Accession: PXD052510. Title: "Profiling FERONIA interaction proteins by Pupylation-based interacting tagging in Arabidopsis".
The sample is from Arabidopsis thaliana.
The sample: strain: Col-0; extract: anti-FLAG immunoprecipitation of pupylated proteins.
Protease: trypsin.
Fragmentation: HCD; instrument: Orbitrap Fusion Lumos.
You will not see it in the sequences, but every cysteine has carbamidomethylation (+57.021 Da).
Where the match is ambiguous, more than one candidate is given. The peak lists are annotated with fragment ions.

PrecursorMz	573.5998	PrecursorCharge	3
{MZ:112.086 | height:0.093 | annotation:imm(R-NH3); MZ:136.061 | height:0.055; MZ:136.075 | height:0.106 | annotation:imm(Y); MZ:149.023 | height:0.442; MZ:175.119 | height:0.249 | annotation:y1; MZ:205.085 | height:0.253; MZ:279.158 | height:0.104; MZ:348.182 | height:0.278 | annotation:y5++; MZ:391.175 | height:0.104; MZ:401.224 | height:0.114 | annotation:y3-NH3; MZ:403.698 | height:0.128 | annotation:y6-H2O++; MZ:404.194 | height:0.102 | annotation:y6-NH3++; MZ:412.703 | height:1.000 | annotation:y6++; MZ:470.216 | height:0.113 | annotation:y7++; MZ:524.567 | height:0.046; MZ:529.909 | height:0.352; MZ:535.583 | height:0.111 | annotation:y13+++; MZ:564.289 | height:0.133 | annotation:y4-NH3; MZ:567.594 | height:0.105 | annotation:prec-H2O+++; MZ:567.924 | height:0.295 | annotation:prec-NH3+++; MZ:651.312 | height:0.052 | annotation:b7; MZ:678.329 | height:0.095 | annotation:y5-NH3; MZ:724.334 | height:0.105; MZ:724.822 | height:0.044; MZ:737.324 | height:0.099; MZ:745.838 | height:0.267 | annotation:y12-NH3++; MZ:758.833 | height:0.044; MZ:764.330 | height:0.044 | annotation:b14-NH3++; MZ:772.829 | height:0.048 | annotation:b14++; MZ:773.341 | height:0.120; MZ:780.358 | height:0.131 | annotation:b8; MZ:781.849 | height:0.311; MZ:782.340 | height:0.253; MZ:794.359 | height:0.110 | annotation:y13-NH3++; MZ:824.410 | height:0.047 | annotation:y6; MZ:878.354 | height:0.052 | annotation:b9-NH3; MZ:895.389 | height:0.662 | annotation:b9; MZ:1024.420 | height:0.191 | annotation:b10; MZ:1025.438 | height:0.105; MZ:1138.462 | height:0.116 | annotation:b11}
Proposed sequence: GGPPRGEEDENYSRR
P(correct): 90%
Theoretical neutral mass: 1717.7768 Da | Cleavages seen: 7 of 14 | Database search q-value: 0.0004 | Observed mass: 1717.778 Da | Residues whose order the peaks leave open: P3-E7, Y12-R14